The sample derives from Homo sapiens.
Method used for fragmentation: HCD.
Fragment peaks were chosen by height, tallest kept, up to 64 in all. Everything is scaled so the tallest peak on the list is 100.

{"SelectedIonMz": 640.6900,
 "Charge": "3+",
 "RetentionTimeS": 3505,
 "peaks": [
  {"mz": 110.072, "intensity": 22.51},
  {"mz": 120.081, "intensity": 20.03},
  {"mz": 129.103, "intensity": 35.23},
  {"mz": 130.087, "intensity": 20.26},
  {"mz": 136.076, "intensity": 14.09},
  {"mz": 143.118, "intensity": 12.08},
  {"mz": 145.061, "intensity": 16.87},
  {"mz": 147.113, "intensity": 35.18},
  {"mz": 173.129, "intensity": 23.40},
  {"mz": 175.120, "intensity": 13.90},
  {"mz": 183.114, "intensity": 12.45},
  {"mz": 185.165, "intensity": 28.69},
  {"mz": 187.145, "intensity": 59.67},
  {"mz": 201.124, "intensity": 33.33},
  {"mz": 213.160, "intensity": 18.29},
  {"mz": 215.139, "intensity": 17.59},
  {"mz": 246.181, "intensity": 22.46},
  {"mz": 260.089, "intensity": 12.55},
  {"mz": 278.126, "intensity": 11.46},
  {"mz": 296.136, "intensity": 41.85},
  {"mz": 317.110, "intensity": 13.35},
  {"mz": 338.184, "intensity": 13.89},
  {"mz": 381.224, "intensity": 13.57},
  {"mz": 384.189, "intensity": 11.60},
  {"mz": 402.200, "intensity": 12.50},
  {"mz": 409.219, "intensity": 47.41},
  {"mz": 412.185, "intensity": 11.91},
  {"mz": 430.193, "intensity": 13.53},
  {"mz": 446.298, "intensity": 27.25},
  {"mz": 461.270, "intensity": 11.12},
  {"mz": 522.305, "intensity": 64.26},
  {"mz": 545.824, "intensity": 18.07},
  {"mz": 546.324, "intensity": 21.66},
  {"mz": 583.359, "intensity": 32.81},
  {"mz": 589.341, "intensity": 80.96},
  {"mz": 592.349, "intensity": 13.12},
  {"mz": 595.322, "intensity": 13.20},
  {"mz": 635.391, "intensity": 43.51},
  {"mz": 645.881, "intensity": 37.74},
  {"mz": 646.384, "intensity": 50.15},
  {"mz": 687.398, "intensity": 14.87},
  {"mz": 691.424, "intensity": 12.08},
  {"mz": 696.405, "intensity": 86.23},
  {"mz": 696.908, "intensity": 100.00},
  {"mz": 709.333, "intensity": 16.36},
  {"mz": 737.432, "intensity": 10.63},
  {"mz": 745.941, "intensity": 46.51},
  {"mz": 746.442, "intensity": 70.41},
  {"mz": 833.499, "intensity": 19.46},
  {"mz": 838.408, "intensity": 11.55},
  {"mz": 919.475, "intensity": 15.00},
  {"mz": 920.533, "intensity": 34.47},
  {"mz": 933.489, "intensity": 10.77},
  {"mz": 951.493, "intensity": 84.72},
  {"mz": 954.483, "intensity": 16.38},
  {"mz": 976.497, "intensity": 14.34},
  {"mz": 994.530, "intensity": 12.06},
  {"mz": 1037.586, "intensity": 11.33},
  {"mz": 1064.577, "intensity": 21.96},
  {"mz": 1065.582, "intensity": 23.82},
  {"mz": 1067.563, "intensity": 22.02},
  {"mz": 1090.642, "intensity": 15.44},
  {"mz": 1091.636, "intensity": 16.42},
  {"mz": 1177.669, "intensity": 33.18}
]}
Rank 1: SGDGLVTLSGLSHLHSLVK [very strong, 99%]
Modifications: none | Chemical formula: C84H142N24O27 | Mass error: +0.3 ppm | Matched intensity: 55% | Cleavages seen: 14 of 18 | Source protein: STE20-related kinase adapter protein beta (STRADB, Q9C0K7) | Protein's organism: Homo sapiens | Neutral mass: 1919.048 Da
Labelled peaks: 147.113 y1; 246.181 y2; 446.298 y4; 583.359 y5; 833.499 y7; 920.533 y8; 1090.642 y10; 545.824 y10^2+; 1177.669 y11; 589.341 y11^2+; 645.881 y12^2+; 696.405 y13^2+; 745.941 y14^2+; 145.061 b2; 260.089 b3; 317.110 b4; 430.193 b5; 129.103 y1-18; 130.087 y1-17; 215.139 y4-17^2+; 687.398 y13-18^2+; 737.432 y14-17^2+; 412.185 b5-18; 402.200 a5; 338.184 int(LSH); 110.072 imm H; 546.324 y10^2+ M+1; 646.384 y12^2+ M+1; 696.908 y13^2+ M+1; 746.442 y14^2+ M+1; 1091.636 y10 M+1